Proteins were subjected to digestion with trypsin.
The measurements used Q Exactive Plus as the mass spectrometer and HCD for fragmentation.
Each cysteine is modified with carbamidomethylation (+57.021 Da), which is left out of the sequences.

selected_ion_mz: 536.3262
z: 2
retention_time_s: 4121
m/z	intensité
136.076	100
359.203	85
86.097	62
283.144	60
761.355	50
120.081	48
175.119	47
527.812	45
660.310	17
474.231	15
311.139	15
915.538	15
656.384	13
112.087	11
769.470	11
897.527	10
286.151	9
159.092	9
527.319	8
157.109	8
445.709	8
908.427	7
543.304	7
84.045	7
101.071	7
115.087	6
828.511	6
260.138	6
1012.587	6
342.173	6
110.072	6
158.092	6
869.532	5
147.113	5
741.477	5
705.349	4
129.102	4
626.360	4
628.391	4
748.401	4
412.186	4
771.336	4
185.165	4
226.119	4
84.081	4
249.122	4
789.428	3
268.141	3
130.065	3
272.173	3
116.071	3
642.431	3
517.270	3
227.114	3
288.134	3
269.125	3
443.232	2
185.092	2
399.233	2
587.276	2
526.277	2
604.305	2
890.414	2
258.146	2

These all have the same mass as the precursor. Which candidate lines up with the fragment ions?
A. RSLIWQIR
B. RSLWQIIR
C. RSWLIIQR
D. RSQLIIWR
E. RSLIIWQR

Final answer: C, RSWLIIQR. Count of matched b and y ions: 5 for A, 5 for B, 8 for C, 4 for D and 5 for E.

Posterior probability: 0.99
Annotation:
175.119 → y1
642.431 → y5
828.511 → y6
915.538 → y7
543.304 → b4
656.384 → b5
769.470 → b6
897.527 → b7
157.109 → y1-H2O
158.092 → y1-NH3
286.151 → y2-NH3
399.233 → y3-NH3
227.114 → b2-NH3
526.277 → b4-NH3
628.391 → a5
741.477 → a6
869.532 → a7
527.319 → precursor-H2O++
527.812 → precursor-NH3++
84.045 → immonium Q-NH3
86.097 → immonium L/I
101.071 → immonium Q
112.087 → immonium R-NH3
159.092 → immonium W
Probably mixed in: YFTWDPSR/2 at m/z 536.25, with b2 311.139, y3 359.203, b3 412.186, y4 474.231, y5 660.310, y6 761.355, y7 908.427